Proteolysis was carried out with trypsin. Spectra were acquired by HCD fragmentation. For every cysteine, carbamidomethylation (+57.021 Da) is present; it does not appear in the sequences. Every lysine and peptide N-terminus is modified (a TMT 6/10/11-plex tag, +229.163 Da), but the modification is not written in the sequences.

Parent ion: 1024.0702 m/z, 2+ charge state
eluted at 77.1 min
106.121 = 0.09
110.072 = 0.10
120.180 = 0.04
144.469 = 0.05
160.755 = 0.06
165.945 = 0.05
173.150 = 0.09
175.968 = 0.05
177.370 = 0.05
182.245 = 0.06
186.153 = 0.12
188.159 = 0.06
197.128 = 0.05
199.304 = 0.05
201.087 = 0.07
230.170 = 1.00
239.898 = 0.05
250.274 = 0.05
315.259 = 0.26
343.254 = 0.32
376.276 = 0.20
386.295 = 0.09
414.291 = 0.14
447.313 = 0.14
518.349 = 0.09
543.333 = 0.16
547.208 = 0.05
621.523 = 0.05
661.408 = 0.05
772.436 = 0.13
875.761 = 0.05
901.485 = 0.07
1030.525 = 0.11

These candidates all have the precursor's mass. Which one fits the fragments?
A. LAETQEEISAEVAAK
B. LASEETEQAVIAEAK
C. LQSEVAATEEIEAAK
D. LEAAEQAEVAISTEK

Option A: LAETQEEISAEVAAK. Matched b and y ions stand at 9 for A, 4 for B, 4 for C and 3 for D.

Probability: 0.99
Assigned peaks: 201.087: internal AE | 230.170: whole tag | 315.259: a1 | 343.254: b1 | 376.276: y1 | 386.295: a2 | 414.291: b2 | 447.313: y2 | 518.349: y3 | 543.333: b3 | 772.436: b5 | 901.485: b6 | 1030.525: b7